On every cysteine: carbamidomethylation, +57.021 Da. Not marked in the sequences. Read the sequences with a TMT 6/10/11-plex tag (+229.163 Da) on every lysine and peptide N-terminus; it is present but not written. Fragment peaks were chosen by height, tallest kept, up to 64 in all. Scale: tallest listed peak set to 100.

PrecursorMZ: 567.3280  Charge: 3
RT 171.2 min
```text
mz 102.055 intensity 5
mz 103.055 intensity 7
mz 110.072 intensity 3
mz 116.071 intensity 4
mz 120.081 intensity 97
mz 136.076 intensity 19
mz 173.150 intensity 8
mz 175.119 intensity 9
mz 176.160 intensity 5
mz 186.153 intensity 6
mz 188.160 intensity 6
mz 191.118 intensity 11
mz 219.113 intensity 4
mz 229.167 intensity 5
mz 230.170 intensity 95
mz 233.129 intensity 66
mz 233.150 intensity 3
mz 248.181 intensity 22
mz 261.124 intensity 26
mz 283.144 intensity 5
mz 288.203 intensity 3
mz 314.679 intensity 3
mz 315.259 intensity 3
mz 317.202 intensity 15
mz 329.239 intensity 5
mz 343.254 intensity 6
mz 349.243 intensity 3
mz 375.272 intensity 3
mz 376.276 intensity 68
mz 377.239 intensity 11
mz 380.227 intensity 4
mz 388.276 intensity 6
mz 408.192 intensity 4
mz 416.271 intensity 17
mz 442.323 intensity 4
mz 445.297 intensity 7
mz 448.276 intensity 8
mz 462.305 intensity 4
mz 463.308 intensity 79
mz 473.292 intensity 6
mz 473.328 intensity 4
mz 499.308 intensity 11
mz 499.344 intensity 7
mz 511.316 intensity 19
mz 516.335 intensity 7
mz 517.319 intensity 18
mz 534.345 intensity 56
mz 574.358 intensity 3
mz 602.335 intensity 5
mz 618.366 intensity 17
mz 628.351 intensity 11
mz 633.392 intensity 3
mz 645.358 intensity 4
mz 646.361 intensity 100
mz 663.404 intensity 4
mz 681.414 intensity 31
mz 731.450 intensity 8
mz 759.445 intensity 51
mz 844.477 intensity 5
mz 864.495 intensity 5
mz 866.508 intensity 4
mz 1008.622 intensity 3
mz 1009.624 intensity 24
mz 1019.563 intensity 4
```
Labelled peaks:
376.276,y1
463.308,y2
534.345,y3
681.414,y4
844.477,y5
317.202,b1
416.271,b2
517.319,b3
646.361,b4
759.445,b5
1019.563,b7
445.297,y2-H2O
516.335,y3-H2O
663.404,y4-H2O
499.308,b3-H2O
628.351,b4-H2O
388.276,a2
618.366,a4
731.450,a5
191.118,FA-CO internal
219.113,FA internal
233.129,PY-CO internal
261.124,PY internal
408.192,PYF internal
102.055,imm. E
120.081,imm. F
136.076,imm. Y
230.170,whole tag
Possible sequences: {"SVTELPYFASK": "high, 99%"}
Modifications: only the fixed ones; Chemical formula: C74[13C]8H128N14[15N]2O22; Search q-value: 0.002; From protein: Malate dehydrogenase (EHUX00137_LOCUS3154, A0A6T0FVV8); Location: 268-278; Observed mass: 1698.962 Da; Peptide ends: one end was not made by the enzyme

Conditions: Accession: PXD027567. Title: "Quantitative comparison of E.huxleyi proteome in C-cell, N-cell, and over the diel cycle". organism=Emiliania huxleyi. Protease for the digest: trypsin. Precursors were fragmented using HCD; instrument: Q Exactive HF.